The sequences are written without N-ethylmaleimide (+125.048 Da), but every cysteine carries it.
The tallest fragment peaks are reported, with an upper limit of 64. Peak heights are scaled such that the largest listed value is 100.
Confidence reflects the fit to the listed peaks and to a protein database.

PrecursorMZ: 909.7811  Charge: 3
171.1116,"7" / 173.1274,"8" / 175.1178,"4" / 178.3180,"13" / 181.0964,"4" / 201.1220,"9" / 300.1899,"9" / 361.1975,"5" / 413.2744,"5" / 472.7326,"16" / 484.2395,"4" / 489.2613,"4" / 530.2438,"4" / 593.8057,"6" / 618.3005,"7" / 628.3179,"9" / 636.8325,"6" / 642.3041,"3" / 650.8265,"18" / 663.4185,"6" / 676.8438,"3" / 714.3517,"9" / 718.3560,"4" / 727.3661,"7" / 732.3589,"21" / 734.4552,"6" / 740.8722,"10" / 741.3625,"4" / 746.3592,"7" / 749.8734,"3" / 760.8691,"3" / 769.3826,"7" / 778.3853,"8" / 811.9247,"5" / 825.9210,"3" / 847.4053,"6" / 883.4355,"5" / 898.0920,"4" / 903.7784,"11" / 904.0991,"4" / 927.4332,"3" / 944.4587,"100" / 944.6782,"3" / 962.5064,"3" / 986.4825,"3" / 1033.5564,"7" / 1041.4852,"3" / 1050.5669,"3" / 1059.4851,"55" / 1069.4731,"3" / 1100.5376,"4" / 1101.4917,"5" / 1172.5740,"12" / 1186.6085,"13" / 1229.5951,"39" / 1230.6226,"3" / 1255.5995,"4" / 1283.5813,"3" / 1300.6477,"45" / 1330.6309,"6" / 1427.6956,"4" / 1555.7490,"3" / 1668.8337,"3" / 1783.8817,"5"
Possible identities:
1. SIVLLHACAH(ox)NPTGIDPTQEQWR 90%
Modified residues: oxidation on H10
Theoretical neutral mass: 2726.3235 Da
Explained intensity: 84%
Cleavages seen: 21 of 22
Measured neutral mass: 2726.321 Da
Order not shown by the fragments: S1-I2
Fragment ions: [(944.46, "y7"), (1059.49, "y8"), (1300.65, "b11"), (1229.60, "y10"), (650.83, "b11²⁺"), (472.73, "y7²⁺"), (1186.61, "b10"), (1172.57, "y9"), (903.78, "prec-H2O³⁺"), (740.87, "b13-H2O²⁺"), (201.12, "b2"), (714.35, "y12²⁺"), (300.19, "b3"), (173.13, "a2"), (778.39, "b14²⁺"), (618.30, "y4"), (769.38, "b14-H2O²⁺"), (1033.56, "b9"), (171.11, "internal GI"), (746.36, "y5"), (847.41, "y6"), (593.81, "b10²⁺"), (1330.63, "y11"), (734.46, "b7"), (663.42, "b6"), (1783.88, "b16"), (361.20, "y2"), (413.27, "b4"), (1101.49, "y18²⁺"), (883.44, "b16-H2O²⁺"), (1427.70, "y12"), (175.12, "y1"), (489.26, "y3"), (741.36, "b13-NH3²⁺"), (1255.60, "y21-NH3²⁺"), (484.24, "internal PTGID"), (904.10, "prec-NH3³⁺"), (530.24, "y8²⁺"), (927.43, "y7-NH3"), (749.87, "b13²⁺"), (1668.83, "b15"), (825.92, "b15-H2O²⁺"), (1555.75, "b14"), (642.30, "b11-NH3²⁺"), (962.51, "b8"), (1041.49, "y8-H2O")]

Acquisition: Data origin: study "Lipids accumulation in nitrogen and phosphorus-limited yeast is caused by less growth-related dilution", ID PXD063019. Species in the dataset: Yarrowia lipolytica and Rhodotorula toruloides. The enzyme used for digestion was trypsin. Fragmentation type: HCD.